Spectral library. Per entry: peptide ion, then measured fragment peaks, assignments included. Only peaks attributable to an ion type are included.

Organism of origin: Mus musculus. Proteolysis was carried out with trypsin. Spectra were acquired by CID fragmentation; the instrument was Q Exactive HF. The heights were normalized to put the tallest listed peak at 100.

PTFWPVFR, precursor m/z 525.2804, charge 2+
221.129 2 int TF-CO
249.121 5 int TF
305.159 3 y2-NH3
318.181 4 a3
328.165 14 b3-H2O
334.155 5 int FW
421.256 4 y3
516.280 2 parent-H2O²⁺
518.308 100 y4
704.387 73 y5
851.458 87 y6
934.486 6 y7-H2O
952.503 62 y7
ID confidence: very strong, 99%

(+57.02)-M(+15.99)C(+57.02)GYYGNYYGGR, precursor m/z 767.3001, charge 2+
289.160 10 y3
358.119 11 b3-CH4SO
365.094 8 b2
422.113 8 b3
452.223 55 y4
585.183 57 b4
615.290 28 y5
729.334 23 y6
786.355 92 y7
949.417 76 y8
1112.481 22 y9
1169.503 58 y10
1329.545 9 y11
1533.587 100 parent
ID confidence: strong, 90%